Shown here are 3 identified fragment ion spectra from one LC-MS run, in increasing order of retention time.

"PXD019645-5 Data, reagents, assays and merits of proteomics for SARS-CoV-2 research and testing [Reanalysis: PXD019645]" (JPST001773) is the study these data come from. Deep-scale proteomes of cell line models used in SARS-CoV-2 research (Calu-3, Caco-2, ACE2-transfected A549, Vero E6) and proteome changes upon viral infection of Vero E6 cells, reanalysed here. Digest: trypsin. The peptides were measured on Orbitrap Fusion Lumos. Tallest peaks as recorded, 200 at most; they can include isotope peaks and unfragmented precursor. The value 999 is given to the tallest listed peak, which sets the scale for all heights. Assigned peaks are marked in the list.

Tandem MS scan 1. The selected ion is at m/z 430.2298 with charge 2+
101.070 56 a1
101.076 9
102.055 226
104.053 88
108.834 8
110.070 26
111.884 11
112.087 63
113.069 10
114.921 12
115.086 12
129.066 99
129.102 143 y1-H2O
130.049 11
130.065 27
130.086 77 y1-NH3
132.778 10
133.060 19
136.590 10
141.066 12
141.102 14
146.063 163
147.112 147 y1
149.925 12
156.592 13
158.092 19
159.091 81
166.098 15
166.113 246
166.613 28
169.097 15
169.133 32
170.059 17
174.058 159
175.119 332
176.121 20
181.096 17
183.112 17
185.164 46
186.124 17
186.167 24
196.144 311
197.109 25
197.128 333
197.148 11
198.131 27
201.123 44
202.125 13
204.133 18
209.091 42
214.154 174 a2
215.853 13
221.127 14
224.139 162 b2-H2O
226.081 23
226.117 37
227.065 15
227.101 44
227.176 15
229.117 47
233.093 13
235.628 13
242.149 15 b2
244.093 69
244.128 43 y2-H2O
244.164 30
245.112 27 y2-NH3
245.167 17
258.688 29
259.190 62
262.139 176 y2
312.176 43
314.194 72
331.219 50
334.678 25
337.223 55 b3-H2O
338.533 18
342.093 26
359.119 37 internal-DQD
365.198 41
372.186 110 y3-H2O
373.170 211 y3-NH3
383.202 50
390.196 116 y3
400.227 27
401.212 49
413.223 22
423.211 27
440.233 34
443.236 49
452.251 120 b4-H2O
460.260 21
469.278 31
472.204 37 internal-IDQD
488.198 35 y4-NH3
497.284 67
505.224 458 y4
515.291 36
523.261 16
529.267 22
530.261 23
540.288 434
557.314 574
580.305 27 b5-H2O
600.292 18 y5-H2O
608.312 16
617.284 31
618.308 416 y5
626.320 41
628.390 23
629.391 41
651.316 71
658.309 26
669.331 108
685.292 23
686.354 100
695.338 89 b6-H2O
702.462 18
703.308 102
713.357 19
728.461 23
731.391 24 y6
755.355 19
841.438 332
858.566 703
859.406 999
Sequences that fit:
* QIIDQDK (prob. 99%)

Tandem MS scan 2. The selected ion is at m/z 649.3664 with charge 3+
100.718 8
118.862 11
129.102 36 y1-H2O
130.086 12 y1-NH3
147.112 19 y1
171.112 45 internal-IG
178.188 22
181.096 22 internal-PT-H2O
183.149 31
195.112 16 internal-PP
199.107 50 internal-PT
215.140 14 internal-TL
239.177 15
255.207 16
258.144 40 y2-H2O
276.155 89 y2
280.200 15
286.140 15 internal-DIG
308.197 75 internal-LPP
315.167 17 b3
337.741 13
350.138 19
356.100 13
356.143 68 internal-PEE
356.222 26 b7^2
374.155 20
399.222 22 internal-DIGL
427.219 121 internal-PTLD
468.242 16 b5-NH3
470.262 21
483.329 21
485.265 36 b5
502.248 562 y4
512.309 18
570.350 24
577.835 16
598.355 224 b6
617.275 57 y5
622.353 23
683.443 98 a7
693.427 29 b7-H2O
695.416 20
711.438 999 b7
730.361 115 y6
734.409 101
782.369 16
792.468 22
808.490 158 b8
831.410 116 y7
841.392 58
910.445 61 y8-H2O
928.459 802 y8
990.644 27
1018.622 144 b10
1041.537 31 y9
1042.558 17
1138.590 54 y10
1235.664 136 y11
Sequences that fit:
* KADIGLLPPLPTLDPEEK (prob. 99%)

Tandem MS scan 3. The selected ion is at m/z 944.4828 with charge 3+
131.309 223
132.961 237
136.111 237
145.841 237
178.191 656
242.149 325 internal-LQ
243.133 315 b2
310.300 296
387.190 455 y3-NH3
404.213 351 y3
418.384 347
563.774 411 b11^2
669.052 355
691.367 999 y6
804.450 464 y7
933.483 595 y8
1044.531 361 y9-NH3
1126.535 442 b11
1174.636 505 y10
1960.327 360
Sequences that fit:
* LESNKPAGDVDMSLSLLQEISSLQEK (prob. 90%)